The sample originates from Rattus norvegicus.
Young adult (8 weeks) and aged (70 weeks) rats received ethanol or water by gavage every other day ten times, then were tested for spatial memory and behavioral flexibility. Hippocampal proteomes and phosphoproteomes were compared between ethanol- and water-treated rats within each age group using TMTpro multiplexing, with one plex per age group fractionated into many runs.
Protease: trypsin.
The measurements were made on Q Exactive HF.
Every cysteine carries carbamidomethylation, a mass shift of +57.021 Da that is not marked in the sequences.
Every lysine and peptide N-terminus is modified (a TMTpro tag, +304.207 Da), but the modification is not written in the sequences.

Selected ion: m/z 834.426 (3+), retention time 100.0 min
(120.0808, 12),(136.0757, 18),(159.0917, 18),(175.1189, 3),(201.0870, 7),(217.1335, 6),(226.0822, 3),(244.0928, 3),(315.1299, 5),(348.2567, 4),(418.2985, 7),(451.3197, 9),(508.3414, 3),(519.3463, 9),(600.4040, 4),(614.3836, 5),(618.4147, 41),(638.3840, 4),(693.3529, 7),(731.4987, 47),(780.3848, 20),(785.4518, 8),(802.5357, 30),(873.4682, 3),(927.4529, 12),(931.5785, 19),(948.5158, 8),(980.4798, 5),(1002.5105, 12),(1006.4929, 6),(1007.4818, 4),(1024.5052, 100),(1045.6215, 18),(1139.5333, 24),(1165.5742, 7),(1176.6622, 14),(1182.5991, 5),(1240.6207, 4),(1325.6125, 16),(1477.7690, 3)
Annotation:
120.0808 → imm F
159.0917 → imm W
175.1189 → y1
201.0870 → internal-AE
226.0822 → internal-EN-H2O
244.0928 → internal-EN
315.1299 → internal-AEN
418.2985 → b1
519.3463 → b2
600.4040 → b3-H2O
618.4147 → b3
693.3529 → y6
731.4987 → b4
780.3848 → y7
802.5357 → b5
927.4529 → y8
931.5785 → b6
1006.4929 → y9-H2O
1007.4818 → y9-NH3
1024.5052 → y9
1045.6215 → b7
1139.5333 → y10
1176.6622 → b8
1325.6125 → y11
1477.7690 → b10
Candidate: LTVIAENMWDPFSTTQTSR
Confidence in the match: firm, 99%
Lower-ranked matches: none
Modifications: only the fixed ones
Explained intensity: 81%
Protein's organism: Rattus norvegicus
Observed mass: 2500.256 Da
Residues whose order the peaks leave open: T14-S18